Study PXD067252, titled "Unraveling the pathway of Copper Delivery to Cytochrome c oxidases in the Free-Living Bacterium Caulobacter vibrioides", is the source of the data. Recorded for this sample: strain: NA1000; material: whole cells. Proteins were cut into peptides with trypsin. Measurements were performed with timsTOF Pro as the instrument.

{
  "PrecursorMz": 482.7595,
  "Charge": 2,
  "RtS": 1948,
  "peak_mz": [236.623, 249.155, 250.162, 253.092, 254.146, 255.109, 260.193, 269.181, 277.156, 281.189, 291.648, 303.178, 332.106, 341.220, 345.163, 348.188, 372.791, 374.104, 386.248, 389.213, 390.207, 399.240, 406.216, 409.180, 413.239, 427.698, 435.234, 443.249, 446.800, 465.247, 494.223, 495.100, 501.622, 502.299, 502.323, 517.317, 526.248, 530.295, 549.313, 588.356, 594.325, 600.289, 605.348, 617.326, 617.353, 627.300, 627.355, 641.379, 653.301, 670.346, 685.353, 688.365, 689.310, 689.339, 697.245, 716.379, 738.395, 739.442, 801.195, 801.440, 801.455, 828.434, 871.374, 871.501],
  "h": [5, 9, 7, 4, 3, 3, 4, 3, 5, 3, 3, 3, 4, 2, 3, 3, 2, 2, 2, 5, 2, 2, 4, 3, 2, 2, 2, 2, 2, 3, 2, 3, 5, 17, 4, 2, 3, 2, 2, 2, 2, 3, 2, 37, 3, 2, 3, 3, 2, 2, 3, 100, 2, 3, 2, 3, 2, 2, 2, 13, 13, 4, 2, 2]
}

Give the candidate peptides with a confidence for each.
1. YLADLVDR	confident

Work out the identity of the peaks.
249.155 -> a2, 277.156 -> b2, 348.188 -> b3, 389.213 -> y3, 413.239 -> internal LADL, 502.299 -> y4, 600.289 -> y5-NH3, 617.326 -> y5, 670.346 -> y6-H2O, 688.365 -> y6, 801.440 -> y7